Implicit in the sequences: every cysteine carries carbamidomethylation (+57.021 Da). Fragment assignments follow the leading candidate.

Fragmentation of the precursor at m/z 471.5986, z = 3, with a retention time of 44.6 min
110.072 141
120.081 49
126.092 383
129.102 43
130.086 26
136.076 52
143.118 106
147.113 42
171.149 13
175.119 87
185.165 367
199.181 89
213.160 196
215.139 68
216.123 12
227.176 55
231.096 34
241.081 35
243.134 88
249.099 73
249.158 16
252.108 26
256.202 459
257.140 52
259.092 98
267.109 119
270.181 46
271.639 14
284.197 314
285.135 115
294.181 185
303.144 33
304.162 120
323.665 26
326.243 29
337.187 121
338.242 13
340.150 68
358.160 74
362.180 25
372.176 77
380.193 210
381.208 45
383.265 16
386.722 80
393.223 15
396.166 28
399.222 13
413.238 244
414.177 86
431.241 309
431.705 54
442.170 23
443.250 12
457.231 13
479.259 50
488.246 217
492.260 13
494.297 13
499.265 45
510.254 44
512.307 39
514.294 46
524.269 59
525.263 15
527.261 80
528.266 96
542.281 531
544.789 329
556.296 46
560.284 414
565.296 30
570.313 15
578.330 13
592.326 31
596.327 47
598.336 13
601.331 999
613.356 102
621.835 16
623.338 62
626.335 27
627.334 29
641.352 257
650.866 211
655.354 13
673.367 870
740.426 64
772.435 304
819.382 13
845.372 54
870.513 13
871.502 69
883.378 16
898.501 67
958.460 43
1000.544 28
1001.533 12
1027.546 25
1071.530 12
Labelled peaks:
y5: 673.367
b4: 542.281
a2: 256.202
y4: 560.284
int(VI-CO): 185.165
b2: 284.197
y3: 431.241
y6: 772.435
b5: 641.352
b3: 413.238
int(IEH): 380.193
int(VI): 213.160
y2: 294.181
immonium H: 110.072
y5++: 337.187
int(EH): 267.109
int(HF): 285.135
a1: 143.118
a5: 613.356
int(EE): 259.092
int(LE): 243.134
int(EHF): 414.177
y6++: 386.722
int(IEHF): 527.261
int(LEE): 372.176
int(EEV): 358.160
int(EH-H2O): 249.099
y7: 871.502
int(LE-CO): 215.139
int(EEV-H2O): 340.150
b6: 740.426
b5-H2O: 623.338
b4-H2O: 524.269
int(HF-CO): 257.140
int(VIEH): 479.259
immonium F: 120.081
y9-H2O++: 556.296
y1-H2O: 129.102
y1: 147.113
int(EE-H2O): 241.081
int(EE-CO): 231.096
y9++: 565.296
y8: 1000.544
int(EHF-H2O): 396.166
y1-NH3: 130.086
int(IEH-H2O): 362.180
y10++: 621.835
y4-H2O++: 271.639
y5-H2O: 655.354
y8-NH3++: 492.260
int(EEVV): 457.231
y3++: 216.123
ID: [+42.0106]-KLEEVVIEHFK
P(correct): 0.99
Elemental formula: C66H105N15O19; Precursor error: +2.0 ppm; Share of listed intensity explained: 66%; Bond coverage: 10 of 10

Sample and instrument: The specimen is from Homo sapiens. Enzyme used for proteolysis: trypsin. Acquired with HCD fragmentation.